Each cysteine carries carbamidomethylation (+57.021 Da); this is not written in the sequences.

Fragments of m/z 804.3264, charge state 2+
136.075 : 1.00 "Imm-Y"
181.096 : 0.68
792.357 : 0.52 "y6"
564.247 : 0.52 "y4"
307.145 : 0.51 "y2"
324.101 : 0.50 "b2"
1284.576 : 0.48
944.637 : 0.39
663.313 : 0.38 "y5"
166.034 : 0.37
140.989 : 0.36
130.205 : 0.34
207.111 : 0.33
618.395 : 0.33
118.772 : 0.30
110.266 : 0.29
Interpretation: YCSNQYEVEQCK
Conf.: 90%
Other candidates: none
Intensity explained: 47%
Backbone bonds with an ion: 5 of 11
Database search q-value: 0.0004
Measured neutral mass: 1606.638 Da

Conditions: Digestion: trypsin. Instrument: Q Exactive (fragmentation by HCD).